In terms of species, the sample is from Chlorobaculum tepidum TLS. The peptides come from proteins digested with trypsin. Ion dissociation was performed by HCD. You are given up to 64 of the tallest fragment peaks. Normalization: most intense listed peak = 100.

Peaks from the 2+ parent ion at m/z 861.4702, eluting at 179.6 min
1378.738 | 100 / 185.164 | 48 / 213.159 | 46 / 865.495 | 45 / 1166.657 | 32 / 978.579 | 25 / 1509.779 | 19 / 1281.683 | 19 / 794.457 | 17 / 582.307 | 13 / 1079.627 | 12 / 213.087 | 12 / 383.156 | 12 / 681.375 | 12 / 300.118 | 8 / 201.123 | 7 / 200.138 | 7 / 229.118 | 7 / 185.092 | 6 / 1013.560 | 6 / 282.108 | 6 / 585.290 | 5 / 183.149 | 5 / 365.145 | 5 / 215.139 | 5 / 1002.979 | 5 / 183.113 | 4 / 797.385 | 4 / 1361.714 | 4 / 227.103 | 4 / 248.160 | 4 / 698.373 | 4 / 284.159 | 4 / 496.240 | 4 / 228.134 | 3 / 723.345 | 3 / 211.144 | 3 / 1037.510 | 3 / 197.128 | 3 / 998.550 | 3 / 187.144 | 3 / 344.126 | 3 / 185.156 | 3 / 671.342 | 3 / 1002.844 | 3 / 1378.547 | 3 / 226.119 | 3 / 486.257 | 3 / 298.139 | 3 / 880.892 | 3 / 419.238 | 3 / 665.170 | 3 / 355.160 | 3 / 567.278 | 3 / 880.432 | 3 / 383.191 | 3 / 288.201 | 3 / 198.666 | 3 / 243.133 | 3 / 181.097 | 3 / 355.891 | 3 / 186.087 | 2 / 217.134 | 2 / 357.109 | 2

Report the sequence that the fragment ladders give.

The precursor is at m/z 861.4702, its charge is 2+, and its neutral mass is 1720.926 Da.

Reading the y ions from the C-terminus, with water plus a proton (19.018) as the start:
y2 288.201: +269.183 = perhaps L/I + R (order unknown)
y3 419.238: +131.037 = M
y4 582.307: +163.069 = Y
y5 681.375: +99.068 = V
y6 794.457: +113.082 = L/I
y7 865.495: +71.038 = A
y8 978.579: +113.084 = L/I
y9 1079.627: +101.048 = T
y10 1166.657: +87.030 = S
y11 1281.683: +115.026 = D
y12 1378.738: +97.055 = P
y13 1509.779: +131.041 = M
Last y ion to whole peptide (MH+): 212.15 = perhaps L/I + V (order unknown)

These steps get as far as {212.15}MPDSTLALVYM{269.183}, leaving the gaps open. Mass does not tell L from I, so L stands for either.

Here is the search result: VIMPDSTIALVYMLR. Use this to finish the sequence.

- VI: calculated 212.152, observed 212.15
- LR: calculated 269.185, observed 269.183
Whole peptide: calculated 1720.926 Da, measured 1720.926.

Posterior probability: 0.99
Peak identities: 185.092: internal PD-CO; 185.164: a2; 187.144: internal TI-CO; 197.128: internal TI-H2O; 213.087: internal PD; 213.159: b2; 215.139: internal TI; 282.108: internal PDS-H2O; 288.201: y2; 300.118: internal PDS; 344.126: internal MPD; 419.238: y3; 582.307: y4; 585.290: internal PDSTIA; 681.375: y5; 794.457: y6; 865.495: y7; 978.579: y8; 1079.627: y9; 1166.657: y10; 1281.683: y11; 1361.714: y12-NH3; 1378.738: y12; 1509.779: y13